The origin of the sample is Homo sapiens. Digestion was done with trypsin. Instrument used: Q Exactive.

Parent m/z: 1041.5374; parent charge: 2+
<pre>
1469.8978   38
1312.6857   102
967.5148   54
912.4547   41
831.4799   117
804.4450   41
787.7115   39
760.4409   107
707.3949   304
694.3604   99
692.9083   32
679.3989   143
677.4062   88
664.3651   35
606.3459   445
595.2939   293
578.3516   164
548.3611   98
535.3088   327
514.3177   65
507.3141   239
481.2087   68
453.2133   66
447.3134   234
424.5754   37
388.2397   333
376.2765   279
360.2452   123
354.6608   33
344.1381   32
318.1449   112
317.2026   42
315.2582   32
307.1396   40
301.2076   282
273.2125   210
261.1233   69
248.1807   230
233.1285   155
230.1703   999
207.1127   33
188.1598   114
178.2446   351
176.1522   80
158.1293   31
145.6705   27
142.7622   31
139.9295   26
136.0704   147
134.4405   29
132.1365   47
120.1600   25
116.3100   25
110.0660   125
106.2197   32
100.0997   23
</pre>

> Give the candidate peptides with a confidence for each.
[TMT6plex]-ASFATPYGYAM[Oxidation]ETAK[TMT6plex]
Estimated confidence: firm, 99%

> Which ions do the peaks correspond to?
intact tag: 230.1703
internal PY-CO: 233.1285
internal PY: 261.1233
a_1+: 273.2125
b_1+: 301.2076
internal PYG: 318.1449
a_2+: 360.2452
y_1+: 376.2765
b_2+: 388.2397
y_2+: 447.3134
internal PYGY: 481.2087
a_3+: 507.3141
b_3+: 535.3088
y_3+: 548.3611
a_4+: 578.3516
b_4+: 606.3459
y_4+: 677.4062
a_5+: 679.3989
b_5+: 707.3949
y_5-CH4SO+: 760.4409
b_6+: 804.4450
y_6-CH4SO+: 831.4799
b_7+: 967.5148

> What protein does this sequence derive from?
Probable bifunctional dTTP/UTP pyrophosphatase/methyltransferase protein (ASMTL, O95671), residues 49 to 63.

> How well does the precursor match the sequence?
The m/z calculates to 1041.5345, so the error is +2.7 ppm.

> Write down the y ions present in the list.
y1, y2, y3 and y4.